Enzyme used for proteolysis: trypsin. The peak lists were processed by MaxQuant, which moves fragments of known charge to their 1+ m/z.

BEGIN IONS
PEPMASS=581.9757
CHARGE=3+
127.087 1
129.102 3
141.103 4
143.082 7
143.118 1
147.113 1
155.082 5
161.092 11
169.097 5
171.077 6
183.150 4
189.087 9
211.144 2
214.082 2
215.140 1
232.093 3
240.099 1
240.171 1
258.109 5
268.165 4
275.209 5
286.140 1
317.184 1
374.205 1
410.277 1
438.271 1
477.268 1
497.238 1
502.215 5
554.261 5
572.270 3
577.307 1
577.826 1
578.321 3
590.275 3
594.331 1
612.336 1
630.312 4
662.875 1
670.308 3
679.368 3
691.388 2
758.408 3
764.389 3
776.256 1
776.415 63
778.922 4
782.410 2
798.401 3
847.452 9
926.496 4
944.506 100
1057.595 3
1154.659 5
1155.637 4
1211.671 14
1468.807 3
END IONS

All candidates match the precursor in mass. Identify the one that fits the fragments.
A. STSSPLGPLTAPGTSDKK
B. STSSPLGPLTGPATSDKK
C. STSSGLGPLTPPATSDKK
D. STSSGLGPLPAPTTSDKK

Select D (STSSGLGPLPAPTTSDKK).

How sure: confident, 99%
Peak identities:
  944.506 y(9)
  776.415 y(7)
  1211.671 y(12)
  161.092 a(2)
  189.087 b(2)
  847.452 y(8)
  171.077 b(2)-H2O
  258.109 b(3)-H2O
  169.097 PA internal
  275.209 y(2)
  1154.659 y(11)
  155.082 GP internal
  502.215 PTTSD internal
  268.165 LGP internal
  141.103 PA-CO internal
  630.312 PTTSDK internal
  926.496 y(9)-H2O
  183.150 PL-CO internal
  578.321 y(5)
  758.408 y(7)-H2O
  572.270 b(7)-H2O
  679.368 y(6)
  1468.807 y(15)
  1057.595 y(10)
  129.102 y(1)-H2O
  232.093 SSG internal
  590.275 b(7)
  211.144 PL internal
  782.410 b(9)-H2O
  691.388 y(14)^2+
  214.082 SSG-H2O internal
  147.113 y(1)
  127.087 GP-CO internal
  662.875 y(13)^2+
  577.826 y(11)^2+
  477.268 y(4)